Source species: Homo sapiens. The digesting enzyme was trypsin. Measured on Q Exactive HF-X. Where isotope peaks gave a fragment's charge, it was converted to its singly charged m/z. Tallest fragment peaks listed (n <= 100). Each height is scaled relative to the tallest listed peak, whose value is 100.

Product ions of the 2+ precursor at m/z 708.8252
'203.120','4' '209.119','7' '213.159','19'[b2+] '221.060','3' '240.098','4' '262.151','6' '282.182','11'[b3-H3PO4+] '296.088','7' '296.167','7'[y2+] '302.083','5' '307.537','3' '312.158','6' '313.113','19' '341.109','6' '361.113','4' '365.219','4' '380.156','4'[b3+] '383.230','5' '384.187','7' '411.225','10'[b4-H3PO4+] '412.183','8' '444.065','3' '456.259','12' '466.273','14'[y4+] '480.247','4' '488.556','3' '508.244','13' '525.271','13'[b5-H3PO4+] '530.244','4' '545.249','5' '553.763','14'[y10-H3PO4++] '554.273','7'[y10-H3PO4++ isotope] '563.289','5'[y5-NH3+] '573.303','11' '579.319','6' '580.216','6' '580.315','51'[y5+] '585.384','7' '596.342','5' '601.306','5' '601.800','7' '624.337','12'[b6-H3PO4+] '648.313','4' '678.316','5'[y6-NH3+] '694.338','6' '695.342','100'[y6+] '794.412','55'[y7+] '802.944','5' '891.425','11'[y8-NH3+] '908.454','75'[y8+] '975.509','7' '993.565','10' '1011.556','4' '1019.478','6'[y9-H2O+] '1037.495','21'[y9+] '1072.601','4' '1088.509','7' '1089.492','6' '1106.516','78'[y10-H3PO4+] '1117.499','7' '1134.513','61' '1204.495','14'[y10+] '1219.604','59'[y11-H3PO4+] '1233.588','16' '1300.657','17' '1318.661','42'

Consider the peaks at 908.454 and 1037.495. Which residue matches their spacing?
Between the peaks lies a gap of 129.041, matching glutamate (E), for which the residue mass is 129.043.

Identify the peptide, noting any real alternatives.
{"VLS(+79.97)ENVDNGLDR(+6.02)": 0.99}

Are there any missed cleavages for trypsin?
The peptide contains none.

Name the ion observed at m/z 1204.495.
m/z 1204.495 is assigned as y10+, that is, the last 10 residues (SENVDNGLDR), charge 1+.